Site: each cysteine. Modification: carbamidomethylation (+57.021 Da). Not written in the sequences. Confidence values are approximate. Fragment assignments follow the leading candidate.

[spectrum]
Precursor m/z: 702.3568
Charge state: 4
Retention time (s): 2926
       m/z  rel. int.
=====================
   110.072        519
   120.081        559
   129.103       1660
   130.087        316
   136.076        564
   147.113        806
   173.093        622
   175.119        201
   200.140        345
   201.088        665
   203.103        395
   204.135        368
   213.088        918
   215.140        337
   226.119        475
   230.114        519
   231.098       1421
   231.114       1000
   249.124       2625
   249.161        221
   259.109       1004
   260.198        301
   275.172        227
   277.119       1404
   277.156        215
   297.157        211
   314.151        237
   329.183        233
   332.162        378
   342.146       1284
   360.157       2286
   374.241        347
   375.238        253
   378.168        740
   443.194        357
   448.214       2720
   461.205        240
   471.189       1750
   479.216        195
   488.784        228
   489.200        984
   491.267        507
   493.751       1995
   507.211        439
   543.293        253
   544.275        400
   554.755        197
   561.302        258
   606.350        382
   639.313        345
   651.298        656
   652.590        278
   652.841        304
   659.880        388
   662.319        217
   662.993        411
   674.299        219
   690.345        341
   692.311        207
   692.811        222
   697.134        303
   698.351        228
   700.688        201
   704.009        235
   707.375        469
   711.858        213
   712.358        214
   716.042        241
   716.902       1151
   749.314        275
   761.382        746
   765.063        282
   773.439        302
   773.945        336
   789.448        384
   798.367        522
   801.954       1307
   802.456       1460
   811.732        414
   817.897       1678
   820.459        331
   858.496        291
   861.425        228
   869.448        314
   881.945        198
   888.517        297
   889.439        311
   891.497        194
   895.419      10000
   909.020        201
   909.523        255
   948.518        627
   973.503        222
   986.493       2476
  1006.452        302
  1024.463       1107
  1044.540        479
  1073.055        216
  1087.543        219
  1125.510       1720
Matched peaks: b5-H2O(2+) at 249.124, y16(2+) at 817.897, y1-H2O at 129.103, y8-H2O at 802.456, y1 at 147.113, b2 at 201.088, y10 at 948.518, a2 at 173.093, immonium Y at 136.076, immonium F at 120.081, immonium H at 110.072, b10 at 1044.540, y7 at 707.375, b23(3+) at 811.732, b19(3+) at 662.993, y2 at 204.135, y4 at 374.241, b18(3+) at 639.313, y7-NH3 at 690.345, y8 at 820.459, y1-NH3 at 130.087, y25(3+) at 869.448, y11(2+) at 543.293, b16(2+) at 861.425, y3 at 275.172, b9 at 973.503, b6 at 662.319, y21(2+) at 1073.055, y14(2+)+i at 712.358, y14(2+) at 711.858, b20(3+) at 700.688, y17(2+) at 881.945, y9 at 891.497
Assignment: AEADKFPTLAKPDSSYHGAIFADVAGK
Est. probability: 0.99
Modifications: none | Formula: C127H192N32O40 | Monoisotopic mass: 2805.3974 Da | Backbone bonds with an ion: 15 of 26 | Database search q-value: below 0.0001 | Precursor neutral mass: 2805.398 Da | Order taken from the database: A1-E2, A3-F6, P7-L9, P12-D13, S14-Y16, F21-D23
Likely co-fragmented peptide: EFTEPFCCALK, 2+, precursor 701.31. Ions: y2 at 260.198, b2 at 277.119, b3 at 378.168, y4 at 491.267, b4 at 507.211, y5 at 651.298, y6 at 798.367, y7 at 895.419, y8 at 1024.463, y9 at 1125.510

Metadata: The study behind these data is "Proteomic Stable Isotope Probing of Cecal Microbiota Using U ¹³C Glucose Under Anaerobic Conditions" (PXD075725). Recorded for this sample: organism: mouse cecal microbiota; treatment: 100% U-13C glucose labelling; medium: deoxygenated M9 medium with 0.3 g/L sodium thioglycolate; setting: anaerobic incubation. Protease for the digest: trypsin. Peptides were fragmented with HCD and the spectra were recorded on Orbitrap Fusion Lumos.